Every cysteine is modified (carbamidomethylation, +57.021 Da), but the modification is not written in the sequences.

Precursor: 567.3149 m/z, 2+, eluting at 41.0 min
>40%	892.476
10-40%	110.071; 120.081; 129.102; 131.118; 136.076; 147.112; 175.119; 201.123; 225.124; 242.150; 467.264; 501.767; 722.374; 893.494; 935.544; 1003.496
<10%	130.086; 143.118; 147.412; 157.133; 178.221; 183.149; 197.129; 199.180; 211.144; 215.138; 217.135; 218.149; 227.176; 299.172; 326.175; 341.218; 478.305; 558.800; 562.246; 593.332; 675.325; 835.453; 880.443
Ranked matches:
1) LQGLEDFIAK	99%
Monoisotopic mass: 1132.6128 Da
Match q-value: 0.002
Peptide ends: one end was not made by the enzyme
Stretches of unproven order: L1-Q2, F7-I8
Peak assignments: 892.48: y8 | 120.08: immonium F | 242.15: b2 | 129.10: y1-H2O | 147.11: y1 | 501.77: y9-H2O++ | 1003.50: y9-NH3 | 893.49: y8 13C | 225.12: b2-NH3 | 722.37: y6 | 201.12: y2-NH3 | 218.15: y2 | 130.09: y1-NH3 | 558.80: prec-NH3++ | 478.31: y4 | 593.33: y5 | 835.45: y7 | 299.17: b3

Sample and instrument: Conditions of this sample: run type: standard; material: synthetic tryptic peptide pool. The fragmentation method was HCD, and the measurements were made on Orbitrap Fusion ETD. The peptides are synthetic standards.